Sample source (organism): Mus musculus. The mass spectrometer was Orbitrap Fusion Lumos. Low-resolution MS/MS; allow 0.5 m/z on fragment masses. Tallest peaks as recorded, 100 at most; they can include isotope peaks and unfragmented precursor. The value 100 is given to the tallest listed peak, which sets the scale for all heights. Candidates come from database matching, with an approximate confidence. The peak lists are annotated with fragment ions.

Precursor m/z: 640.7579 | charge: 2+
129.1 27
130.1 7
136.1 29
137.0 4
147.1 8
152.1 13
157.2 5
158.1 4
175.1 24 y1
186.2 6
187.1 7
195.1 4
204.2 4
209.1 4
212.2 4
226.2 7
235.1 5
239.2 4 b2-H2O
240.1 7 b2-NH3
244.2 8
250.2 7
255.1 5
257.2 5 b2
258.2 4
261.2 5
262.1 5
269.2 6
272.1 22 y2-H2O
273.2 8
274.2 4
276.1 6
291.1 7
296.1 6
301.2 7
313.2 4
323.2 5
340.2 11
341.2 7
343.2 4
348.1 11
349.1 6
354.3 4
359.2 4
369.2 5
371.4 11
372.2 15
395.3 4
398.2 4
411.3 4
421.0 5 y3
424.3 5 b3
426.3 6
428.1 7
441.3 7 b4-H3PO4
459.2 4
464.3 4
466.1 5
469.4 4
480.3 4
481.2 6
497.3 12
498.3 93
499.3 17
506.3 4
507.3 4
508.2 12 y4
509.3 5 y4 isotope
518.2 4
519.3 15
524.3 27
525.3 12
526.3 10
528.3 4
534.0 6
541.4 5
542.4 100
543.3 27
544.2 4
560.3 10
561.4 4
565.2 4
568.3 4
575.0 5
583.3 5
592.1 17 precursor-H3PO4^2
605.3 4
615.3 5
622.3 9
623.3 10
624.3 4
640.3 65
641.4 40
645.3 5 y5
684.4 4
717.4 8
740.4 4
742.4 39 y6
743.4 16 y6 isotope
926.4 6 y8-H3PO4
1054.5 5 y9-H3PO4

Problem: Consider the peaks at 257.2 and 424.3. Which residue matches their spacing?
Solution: That is a gap of 167.1, so it matches serine (S) with phosphorylation (residue mass 167.0).

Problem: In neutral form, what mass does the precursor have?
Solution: Result 1279.501 Da; calc: (m/z − 1.00728) × 2.

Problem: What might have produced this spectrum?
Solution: KQS[Phospho]DPHSMDR
Conf.: very strong, 99%

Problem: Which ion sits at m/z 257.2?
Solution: m/z 257.2 = b2; the first 2 residues (KQ), charge 1+.